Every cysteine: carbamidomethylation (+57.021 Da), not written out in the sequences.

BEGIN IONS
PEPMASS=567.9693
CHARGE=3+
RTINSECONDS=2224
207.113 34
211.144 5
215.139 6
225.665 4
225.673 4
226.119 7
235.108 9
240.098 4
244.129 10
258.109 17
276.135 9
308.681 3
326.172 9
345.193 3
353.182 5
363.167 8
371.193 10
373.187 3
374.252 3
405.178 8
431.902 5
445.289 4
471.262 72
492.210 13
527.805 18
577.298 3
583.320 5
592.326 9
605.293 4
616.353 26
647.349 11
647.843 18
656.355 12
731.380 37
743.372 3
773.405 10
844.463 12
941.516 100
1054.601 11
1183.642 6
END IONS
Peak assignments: 374.252 -> y3, 445.289 -> y4, 616.353 -> y6, 308.681 -> y6(2+), 731.380 -> y7, 844.463 -> y8, 941.516 -> y9, 471.262 -> y9(2+), 1054.601 -> y10, 527.805 -> y10(2+), 1183.642 -> y11, 592.326 -> y11(2+), 656.355 -> y12(2+), 773.405 -> y14(2+), 244.129 -> b3, 583.320 -> y11-18(2+), 647.349 -> y12-18(2+), 647.843 -> y12-17(2+), 226.119 -> b3-18, 373.187 -> b4-18, 743.372 -> b7-18, 207.113 -> int(SF-28), 211.144 -> int(LP), 235.108 -> int(SF), 240.098 -> int(QE-18), 258.109 -> int(QE), 276.135 -> int(FQ), 326.172 -> int(PID), 353.182 -> int(QEL-18), 363.167 -> int(SFQ), 371.193 -> int(QEL), 405.178 -> int(FQE), 492.210 -> int(SFQE)
What it could be:
1) GVSFQELPIDGNAAKR: 99%
Modified residues: none | Elemental formula: C74H120N22O24 | Precursor mass error: +0.9 ppm | Share of listed intensity explained: 95% | Bonds covered: 11 of 15 | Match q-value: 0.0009

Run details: Digested with trypsin. Data were collected with HCD fragmentation on Orbitrap Exploris 480.